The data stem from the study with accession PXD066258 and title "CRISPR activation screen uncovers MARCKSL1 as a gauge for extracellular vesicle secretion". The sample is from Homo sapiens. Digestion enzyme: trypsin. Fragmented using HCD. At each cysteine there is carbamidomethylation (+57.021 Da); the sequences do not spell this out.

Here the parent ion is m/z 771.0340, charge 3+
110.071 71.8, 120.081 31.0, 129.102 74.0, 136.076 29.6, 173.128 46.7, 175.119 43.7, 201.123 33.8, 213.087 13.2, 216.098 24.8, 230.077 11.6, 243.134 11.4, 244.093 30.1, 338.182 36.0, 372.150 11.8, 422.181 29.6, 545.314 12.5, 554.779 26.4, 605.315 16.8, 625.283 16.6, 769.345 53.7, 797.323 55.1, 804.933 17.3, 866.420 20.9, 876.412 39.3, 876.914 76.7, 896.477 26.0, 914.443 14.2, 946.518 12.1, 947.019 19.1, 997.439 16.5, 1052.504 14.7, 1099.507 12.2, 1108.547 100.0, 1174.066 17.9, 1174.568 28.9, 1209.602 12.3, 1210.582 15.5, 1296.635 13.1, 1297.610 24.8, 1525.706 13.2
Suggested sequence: IGGDAATTVNN[Deamidated]STPDFGFGGQKR
Posterior probability: 0.45
Other candidates: IGGDAATTVN[Deamidated]NSTPDFGFGGQKR (confidence 0.40)
The doubt is over which residue is modified.
Observed mass: 2310.080 Da
Assignments under the best match: 120.08 -> Imm-F, 175.12 -> y1, 230.08 -> internal GGD, 244.09 -> internal GDA, 338.18 -> y6-NH3^2, 545.31 -> y5, 554.78 -> y10^2, 896.48 -> y8, 1099.51 -> y22^2, 1108.55 -> y10, 1209.60 -> y11, 1296.64 -> y12, 1525.71 -> y14